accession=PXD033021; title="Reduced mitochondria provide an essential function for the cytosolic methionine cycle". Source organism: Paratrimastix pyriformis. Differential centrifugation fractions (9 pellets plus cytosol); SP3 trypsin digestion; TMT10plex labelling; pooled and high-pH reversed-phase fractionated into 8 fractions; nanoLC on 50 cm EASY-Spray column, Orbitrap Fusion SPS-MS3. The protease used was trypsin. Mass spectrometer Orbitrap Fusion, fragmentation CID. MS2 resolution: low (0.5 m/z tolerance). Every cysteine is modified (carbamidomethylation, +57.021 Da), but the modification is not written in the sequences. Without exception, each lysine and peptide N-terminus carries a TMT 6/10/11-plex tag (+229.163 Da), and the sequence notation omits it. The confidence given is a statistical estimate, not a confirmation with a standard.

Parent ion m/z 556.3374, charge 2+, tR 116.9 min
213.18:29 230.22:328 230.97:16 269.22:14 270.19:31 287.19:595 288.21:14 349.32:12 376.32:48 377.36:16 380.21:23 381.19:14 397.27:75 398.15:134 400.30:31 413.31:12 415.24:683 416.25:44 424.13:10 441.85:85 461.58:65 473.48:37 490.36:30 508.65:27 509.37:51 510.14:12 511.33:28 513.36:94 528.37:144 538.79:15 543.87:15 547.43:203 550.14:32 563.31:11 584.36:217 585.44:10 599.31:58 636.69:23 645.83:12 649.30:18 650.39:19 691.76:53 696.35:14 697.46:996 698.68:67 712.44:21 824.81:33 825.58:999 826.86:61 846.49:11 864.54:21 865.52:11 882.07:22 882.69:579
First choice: GLLAIQGPN
Probability correct: 0.99
Modifications: only the fixed ones | Elemental formula: C47[13C]4H87N12[15N]O14 | Calculated mass: 1110.6600 Da | Precursor mass error: +0.2 ppm | Share of listed intensity explained: 85% | Cleavages seen: 5 of 8 | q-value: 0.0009 | Measured neutral mass: 1110.660 Da | Order not fixed by the main ion series: G1-L2, Q6-G7, P8-N9
Annotated peaks: y2 = 230.22, y4 = 415.24, y5 = 528.37, y6 = 599.31, y7 = 712.44, b2 = 400.30, b3 = 513.36, b4 = 584.36, b5 = 697.46, b7 = 882.69, y2-NH3 = 213.18, y3-NH3 = 270.19, y4-H2O = 397.27, y4-NH3 = 398.15, y5-NH3 = 511.33, b7-H2O = 864.54, y3 or b1 = 287.19, y8 or b6 = 825.58, p-H2O++ = 547.43, y4 iso1 = 416.25, b4 iso1 = 585.44